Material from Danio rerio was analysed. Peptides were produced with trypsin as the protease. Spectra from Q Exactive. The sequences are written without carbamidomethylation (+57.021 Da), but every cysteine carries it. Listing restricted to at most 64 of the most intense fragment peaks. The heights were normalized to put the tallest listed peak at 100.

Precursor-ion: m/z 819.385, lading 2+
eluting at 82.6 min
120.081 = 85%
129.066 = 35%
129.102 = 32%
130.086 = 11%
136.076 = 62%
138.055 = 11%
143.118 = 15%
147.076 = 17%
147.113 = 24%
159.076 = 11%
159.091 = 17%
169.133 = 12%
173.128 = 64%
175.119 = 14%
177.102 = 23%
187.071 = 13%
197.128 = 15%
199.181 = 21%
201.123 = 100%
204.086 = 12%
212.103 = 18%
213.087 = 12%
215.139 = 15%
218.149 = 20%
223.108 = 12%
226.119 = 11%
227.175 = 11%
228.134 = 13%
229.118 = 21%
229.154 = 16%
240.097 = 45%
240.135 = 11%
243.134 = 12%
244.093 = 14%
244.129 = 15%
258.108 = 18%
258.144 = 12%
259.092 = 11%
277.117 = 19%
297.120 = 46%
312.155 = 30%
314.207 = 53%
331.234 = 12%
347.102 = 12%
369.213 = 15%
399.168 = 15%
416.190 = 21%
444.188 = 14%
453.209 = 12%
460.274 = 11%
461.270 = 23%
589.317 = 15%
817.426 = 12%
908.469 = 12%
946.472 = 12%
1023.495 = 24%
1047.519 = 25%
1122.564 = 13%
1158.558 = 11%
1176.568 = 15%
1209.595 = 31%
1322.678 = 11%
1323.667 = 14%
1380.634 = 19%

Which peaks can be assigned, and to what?
201.123 y2-NH3 | 120.081 Imm-F | 314.207 y3-NH3 | 297.120 b3-H2O | 240.097 b2-H2O | 129.102 y1-H2O | 1047.519 y9 | 147.113 y1 | 218.149 y2 | 1380.634 y12 | 258.108 b2 | 1176.568 y10 | 589.317 y5 | 444.188 b4-H2O | 946.472 y8 | 817.426 y7 | 331.234 y3 | 130.086 y1-NH3 | 460.274 y4 | 1158.558 y10-H2O

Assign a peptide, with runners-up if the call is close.
EQGFETEDIEEIAK
Certainty: 0.90

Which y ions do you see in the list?
y1, y2, y3, y4, y5, y7, y8, y9, y10 and y12.

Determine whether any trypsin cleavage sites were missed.
Missed sites: 0.

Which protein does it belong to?
Adenosine kinase (adka, Q6P3J9), residues 247 to 260.

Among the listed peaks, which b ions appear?
b2.